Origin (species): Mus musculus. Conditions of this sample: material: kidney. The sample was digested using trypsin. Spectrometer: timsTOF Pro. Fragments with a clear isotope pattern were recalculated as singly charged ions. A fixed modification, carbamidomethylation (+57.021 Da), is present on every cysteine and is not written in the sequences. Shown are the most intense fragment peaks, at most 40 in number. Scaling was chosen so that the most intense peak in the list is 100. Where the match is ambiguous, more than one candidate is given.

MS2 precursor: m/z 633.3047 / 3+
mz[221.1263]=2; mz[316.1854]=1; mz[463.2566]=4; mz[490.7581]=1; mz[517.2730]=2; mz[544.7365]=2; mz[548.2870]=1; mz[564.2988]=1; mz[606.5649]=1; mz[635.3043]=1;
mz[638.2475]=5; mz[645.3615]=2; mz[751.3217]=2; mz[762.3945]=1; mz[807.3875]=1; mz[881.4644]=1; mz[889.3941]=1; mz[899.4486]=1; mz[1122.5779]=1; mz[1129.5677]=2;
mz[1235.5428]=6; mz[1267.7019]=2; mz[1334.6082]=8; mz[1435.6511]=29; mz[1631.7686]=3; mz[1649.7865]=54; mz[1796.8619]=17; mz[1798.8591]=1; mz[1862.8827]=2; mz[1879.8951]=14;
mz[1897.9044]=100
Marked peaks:
638.2475: y5+
751.3217: y6+
544.7365: y9++
1235.5428: y10+
1334.6082: y11+
1435.6511: y12+
1649.7865: y13+
1796.8619: y14+
463.2566: b3+
564.2988: b4+
881.4644: b7+
1631.7686: y13-H2O+
645.3615: b5-H2O+
1129.5677: b9-H2O+
221.1263: a2+
1897.9044: precursor+
316.1854: internal K[hydroxyisobutyryl]T
Candidates: {"TFK[hydroxyisobutyryl]TVFAEHISDECK": "85%"}
Elemental formula: C84H128N20O28S | Precursor mass error: -0.3 ppm | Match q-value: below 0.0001 | Order not shown by the fragments: E8-H9, S11-K15